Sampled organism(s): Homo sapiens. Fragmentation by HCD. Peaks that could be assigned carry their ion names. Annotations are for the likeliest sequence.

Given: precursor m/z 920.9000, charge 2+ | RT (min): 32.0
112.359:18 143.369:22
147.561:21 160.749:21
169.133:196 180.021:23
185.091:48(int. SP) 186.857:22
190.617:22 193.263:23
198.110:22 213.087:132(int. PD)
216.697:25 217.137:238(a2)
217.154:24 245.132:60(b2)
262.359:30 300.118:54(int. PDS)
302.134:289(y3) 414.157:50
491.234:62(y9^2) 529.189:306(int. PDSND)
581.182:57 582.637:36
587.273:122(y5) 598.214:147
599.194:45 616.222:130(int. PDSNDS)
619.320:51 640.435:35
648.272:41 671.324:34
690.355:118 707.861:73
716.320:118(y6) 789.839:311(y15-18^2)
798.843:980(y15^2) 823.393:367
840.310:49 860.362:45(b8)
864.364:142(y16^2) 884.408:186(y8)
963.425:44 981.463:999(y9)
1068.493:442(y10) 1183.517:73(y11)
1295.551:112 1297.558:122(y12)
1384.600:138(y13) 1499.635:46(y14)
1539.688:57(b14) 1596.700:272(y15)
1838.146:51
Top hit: IMPDSNDSPPAEREPGE (confidence 90%)
Theoretical neutral mass: 1839.7945 Da
Precursor mass error: -4.9 ppm
Bond coverage: 12 of 16
Protein match: Spindlin-1 (SPIN1, Q9Y657)
Position in protein: 192-208
Residues the ladder does not order: P10-A11, R13-E14, P15-E17